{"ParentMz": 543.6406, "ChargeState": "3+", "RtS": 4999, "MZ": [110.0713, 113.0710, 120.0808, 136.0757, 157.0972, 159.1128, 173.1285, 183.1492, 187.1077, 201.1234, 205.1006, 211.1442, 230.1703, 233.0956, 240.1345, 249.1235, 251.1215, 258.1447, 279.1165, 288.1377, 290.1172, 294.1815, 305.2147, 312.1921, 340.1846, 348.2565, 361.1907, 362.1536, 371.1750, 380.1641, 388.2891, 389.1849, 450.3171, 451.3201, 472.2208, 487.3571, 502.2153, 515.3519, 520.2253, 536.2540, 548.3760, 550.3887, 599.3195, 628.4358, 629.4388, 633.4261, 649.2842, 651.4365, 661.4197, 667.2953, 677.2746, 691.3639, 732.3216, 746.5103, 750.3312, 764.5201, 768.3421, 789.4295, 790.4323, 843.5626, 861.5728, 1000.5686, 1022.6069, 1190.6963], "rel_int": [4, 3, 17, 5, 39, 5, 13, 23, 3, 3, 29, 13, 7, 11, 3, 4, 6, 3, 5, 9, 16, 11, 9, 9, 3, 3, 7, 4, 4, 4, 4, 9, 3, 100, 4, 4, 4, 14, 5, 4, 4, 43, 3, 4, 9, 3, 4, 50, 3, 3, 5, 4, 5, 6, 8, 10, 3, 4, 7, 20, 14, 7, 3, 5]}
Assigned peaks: 451.32 (y1 +K[+304.2071]); 550.39 (y2 +V); 651.44 (y3 +T); 764.52 (y4 +L); 861.57 (y5 +P); 233.10 (b2 +TM); 290.12 (b3 +G); 389.18 (b4 +V); 520.23 (b5 +M); 667.30 (b6 +F); 768.34 (b7 +T); 633.43 (y3-H2O); 746.51 (y4-H2O); 843.56 (y5-H2O); 371.18 (b4-H2O); 502.22 (b5-H2O); 649.28 (b6-H2O); 750.33 (b7-H2O); 205.10 (a2); 361.19 (a4); 157.10 (int. GV); 173.13 (int. TV-CO); 183.15 (int. PL-CO); 201.12 (int. TV); 211.14 (int. PL); 249.12 (int. FT); 251.12 (int. MF-CO); 279.12 (int. MF); 288.14 (int. MGV); 294.18 (int. TPL-H2O); 312.19 (int. TPL); 362.15 (int. MFT-H2O); 380.16 (int. MFT); 120.08 (immonium F); 305.21 (tag ion)
Ranked matches:
1) TMGVMFTPLTVK[+304.2071]	0.99
Modifications: a TMTpro tag on K12
Formula: C68[13C]7H126N14[15N]2O19S2
Calculated mass: 1627.9002 Da
Matched intensity: 80%
Cleavages seen: 10 of 11
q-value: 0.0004
Observed mass: 1627.900 Da

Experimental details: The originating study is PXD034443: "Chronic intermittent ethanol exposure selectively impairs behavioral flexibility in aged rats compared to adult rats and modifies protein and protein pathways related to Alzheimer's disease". Sample origin: Rattus norvegicus. Conditions of this sample: material: hippocampus; time: young adult (8 weeks old at start); tmt mix: ethanol gavage and water gavage rats; fraction: 15. The peptides result from digestion with trypsin. The peptides were measured on Q Exactive HF.